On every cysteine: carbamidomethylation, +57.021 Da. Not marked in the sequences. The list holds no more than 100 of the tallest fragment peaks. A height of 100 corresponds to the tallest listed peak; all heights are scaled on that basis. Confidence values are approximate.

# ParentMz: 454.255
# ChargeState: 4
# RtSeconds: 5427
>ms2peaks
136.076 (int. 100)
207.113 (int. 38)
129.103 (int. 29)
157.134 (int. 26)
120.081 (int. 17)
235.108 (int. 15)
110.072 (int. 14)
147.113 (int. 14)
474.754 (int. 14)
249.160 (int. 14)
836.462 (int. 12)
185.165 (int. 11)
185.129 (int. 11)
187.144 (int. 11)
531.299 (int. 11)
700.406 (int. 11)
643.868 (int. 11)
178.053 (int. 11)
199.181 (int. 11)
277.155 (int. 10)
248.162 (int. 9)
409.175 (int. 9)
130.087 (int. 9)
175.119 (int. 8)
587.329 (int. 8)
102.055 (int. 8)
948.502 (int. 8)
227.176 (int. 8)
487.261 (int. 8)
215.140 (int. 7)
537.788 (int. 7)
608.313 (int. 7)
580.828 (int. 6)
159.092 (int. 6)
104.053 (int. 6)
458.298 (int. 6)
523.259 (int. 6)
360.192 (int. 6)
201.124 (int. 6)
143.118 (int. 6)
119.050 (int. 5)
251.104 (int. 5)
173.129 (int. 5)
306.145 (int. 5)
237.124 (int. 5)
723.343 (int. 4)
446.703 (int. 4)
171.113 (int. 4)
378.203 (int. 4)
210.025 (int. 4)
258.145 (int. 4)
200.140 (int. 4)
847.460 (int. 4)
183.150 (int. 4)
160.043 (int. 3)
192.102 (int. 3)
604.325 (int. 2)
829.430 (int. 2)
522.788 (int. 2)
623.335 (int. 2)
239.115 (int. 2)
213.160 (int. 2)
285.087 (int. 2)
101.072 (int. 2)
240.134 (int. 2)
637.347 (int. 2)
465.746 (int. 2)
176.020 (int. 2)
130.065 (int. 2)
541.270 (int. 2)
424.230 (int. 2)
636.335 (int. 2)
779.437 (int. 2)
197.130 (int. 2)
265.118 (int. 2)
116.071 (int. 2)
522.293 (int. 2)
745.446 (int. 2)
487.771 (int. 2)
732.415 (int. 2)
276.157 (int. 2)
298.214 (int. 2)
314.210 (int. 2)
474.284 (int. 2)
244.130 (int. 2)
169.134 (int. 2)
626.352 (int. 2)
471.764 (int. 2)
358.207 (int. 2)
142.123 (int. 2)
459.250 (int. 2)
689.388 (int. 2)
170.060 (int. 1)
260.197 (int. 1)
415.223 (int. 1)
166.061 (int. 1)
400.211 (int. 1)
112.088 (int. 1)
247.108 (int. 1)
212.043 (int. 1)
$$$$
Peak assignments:
y1 +K	147.11
y2 +E	276.16
y5 +EKA	604.33
y6 +K	732.42
y7 +D	847.46
y7^2	424.23
y8 +T	948.50
y8^2	474.75
y9^2 +I	531.30
y10^2 +V	580.83
b2 +YL	277.16
b4 +YT	541.27
y1-18	129.10
y1-17	130.09
y2-18	258.15
y6-17^2	358.21
y7-18	829.43
y7-18^2	415.22
y8-18^2	465.75
y9-18^2	522.29
y9-17^2	522.79
b4-18	523.26
b5-18	636.34
a2	249.16
internal-TLV	314.21
internal-LYT-18	360.19
internal-LYT	378.20
imm(E)	102.06
imm(Y)	136.08
Best match: YLYTLVITDKEKAEK - 98%
Explained intensity: 40%
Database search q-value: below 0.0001

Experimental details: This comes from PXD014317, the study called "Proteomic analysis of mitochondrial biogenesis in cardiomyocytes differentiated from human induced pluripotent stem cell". Species in the dataset: Homo sapiens and Mus musculus. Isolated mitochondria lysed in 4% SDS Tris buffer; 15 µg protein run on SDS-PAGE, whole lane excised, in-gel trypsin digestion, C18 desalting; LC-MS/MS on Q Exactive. Sample conditions: material: iPSC-derived cardiomyocytes; time: day 39 of differentiation; extract: mitochondria-enriched protein extract. Protease: trypsin. Instrument of acquisition: Q Exactive.